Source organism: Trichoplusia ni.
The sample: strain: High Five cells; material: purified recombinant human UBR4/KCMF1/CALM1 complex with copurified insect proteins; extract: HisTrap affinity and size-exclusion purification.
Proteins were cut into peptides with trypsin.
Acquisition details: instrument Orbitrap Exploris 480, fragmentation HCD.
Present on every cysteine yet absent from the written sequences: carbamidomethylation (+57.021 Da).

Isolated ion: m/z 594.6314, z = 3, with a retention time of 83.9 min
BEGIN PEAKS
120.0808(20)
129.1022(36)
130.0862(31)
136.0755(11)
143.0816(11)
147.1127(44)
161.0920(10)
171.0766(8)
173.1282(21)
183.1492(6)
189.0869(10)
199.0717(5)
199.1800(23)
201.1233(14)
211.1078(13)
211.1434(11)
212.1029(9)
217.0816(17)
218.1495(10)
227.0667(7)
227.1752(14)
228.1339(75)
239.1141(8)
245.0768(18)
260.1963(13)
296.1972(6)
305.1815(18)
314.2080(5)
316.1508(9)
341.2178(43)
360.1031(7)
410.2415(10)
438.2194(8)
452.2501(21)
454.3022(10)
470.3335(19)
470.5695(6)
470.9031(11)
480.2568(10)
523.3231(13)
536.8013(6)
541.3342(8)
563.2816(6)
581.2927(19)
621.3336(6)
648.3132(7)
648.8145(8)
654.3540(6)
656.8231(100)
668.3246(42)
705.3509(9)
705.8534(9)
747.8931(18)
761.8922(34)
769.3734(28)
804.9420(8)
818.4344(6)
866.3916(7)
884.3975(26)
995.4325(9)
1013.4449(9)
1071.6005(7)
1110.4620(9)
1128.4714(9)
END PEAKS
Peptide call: VQIISLDEDTSEFSAK 99%
Molecular formula: C77H124N18O30
Mass error: -0.4 ppm
Protein: DDB1- and CUL4-associated factor 7 (LOC113497522, A0A7E5VX35)
Organism: Trichoplusia ni
Order not fixed by the main ion series: V1-Q2
Peak assignments:
BEGIN PEAKS
120.0808(20) (immonium F)
129.1022(36) (y1-H2O)
130.0862(31) (y1-NH3)
136.0755(11) (n/a)
143.0816(11) (n/a)
147.1127(44) (y1)
161.0920(10) (int TS-CO)
171.0766(8) (int TS-H2O)
173.1282(21) (n/a)
183.1492(6) (n/a)
189.0869(10) (int TS)
199.0717(5) (int DT-H2O)
199.1800(23) (int II-CO)
201.1233(14) (y2-NH3)
211.1078(13) (b2-NH3)
211.1434(11) (n/a)
212.1029(9) (n/a)
217.0816(17) (int DT)
218.1495(10) (y2)
227.0667(7) (int DE-H2O)
227.1752(14) (int II)
228.1339(75) (b2)
239.1141(8) (n/a)
245.0768(18) (int DE)
260.1963(13) (n/a)
296.1972(6) (int IIS-H2O)
305.1815(18) (y3)
314.2080(5) (int IIS)
316.1508(9) (int SLD)
341.2178(43) (b3)
360.1031(7) (int DED)
410.2415(10) (n/a)
438.2194(8) (n/a)
452.2501(21) (y4)
454.3022(10) (b4)
470.3335(19) (n/a)
470.5695(6) (n/a)
470.9031(11) (n/a)
480.2568(10) (n/a)
523.3231(13) (b5-H2O)
536.8013(6) (n/a)
541.3342(8) (b5)
563.2816(6) (y5-H2O)
581.2927(19) (y5)
621.3336(6) (n/a)
648.3132(7) (n/a)
648.8145(8) (n/a)
654.3540(6) (n/a)
656.8231(100) (n/a)
668.3246(42) (y6)
705.3509(9) (n/a)
705.8534(9) (n/a)
747.8931(18) (n/a)
761.8922(34) (n/a)
769.3734(28) (y7)
804.9420(8) (n/a)
818.4344(6) (n/a)
866.3916(7) (y8-H2O)
884.3975(26) (y8)
995.4325(9) (y9-H2O)
1013.4449(9) (y9)
1071.6005(7) (n/a)
1110.4620(9) (y10-H2O)
1128.4714(9) (y10)
END PEAKS